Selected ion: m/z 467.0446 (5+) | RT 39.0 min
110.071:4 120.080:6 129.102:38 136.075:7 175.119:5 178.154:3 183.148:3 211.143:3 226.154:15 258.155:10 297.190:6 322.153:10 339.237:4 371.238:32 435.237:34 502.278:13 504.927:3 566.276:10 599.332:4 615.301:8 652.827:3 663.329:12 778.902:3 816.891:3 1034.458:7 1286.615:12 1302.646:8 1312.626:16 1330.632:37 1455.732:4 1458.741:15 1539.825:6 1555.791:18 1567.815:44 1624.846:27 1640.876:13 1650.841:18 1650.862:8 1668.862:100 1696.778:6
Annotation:
- y1 +R, 175.119
- y2 +M(ox), 322.153
- y3 +L, 435.237
- y4 +M, 566.276
- y5 +P, 663.329
- y14, 1696.778
- b2 +LP, 211.143
- b3 +K, 339.237
- b14, 1567.815
- b15 +T, 1668.862
- y2-CH4SO, 258.155
- y3-CH4SO, 371.238
- y4-CH4SO, 502.278
- y5-CH4SO, 599.332
- b15-H2O, 1650.862
- a2, 183.148
- a14, 1539.825
- a15, 1640.876
- int. PK, 226.154
- int. KPA, 297.190
Top candidate: LPKPAKPMSQMRMATPMLM(ox)R (confidence 0.90)
Modifications: oxidation on M19
Chemical formula: C99H175N29O25S5
Calculated mass: 2330.1917 Da
Share of listed intensity explained: 59%
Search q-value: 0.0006

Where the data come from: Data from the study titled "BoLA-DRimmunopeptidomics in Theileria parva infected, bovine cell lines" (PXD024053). Biological source: Bos taurus. The peptides were not produced by a protease digestion step.